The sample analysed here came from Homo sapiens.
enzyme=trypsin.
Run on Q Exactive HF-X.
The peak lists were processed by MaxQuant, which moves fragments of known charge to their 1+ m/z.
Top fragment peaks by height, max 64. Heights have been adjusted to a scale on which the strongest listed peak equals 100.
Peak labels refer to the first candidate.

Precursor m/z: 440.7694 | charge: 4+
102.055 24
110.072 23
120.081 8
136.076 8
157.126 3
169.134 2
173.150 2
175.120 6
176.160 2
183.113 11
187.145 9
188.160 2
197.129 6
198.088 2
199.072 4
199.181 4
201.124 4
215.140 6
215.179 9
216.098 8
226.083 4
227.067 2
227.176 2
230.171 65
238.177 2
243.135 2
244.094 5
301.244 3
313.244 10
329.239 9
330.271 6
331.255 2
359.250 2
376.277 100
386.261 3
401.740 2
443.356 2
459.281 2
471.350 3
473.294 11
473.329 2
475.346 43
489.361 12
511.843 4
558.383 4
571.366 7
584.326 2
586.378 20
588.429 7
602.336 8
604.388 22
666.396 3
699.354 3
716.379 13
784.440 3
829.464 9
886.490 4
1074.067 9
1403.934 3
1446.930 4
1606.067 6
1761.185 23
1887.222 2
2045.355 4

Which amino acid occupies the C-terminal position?
K (lysine).

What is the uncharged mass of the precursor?
The value is 1759.048 Da, the product of (m/z − 1.00728) and 4.

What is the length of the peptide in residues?
Number of residues: 11.

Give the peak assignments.
376.28 (y1 +K(tmt)) | 475.35 (y2 +V) | 238.18 (y2(2+)) | 604.39 (y3 +E) | 244.09 (b2 +NE) | 716.38 (b4 +DK(tmt)) | 829.46 (b5 +I) | 359.25 (y1-NH3) | 586.38 (y3-H2O) | 226.08 (b2-H2O) | 227.07 (b2-NH3) | 699.35 (b4-NH3) | 216.10 (a2) | 584.33 (internal EDK(tmt)-H2O) | 602.34 (internal EDK(tmt)) | 102.06 (immonium E) | 230.17 (tag ion)

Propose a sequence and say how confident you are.
NEDK(tmt)ILTIEVK(tmt)
Posterior probability: 99%

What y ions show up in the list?
y1, y2 and y3.

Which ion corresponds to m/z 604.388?
That's y3 at m/z 604.388, in other words the last 3 residues (EVK), charge 1+.

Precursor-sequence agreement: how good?
The calculated value is m/z 440.7697, and the resulting error is -0.7 ppm.

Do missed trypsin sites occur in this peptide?
1, C-terminal to K4.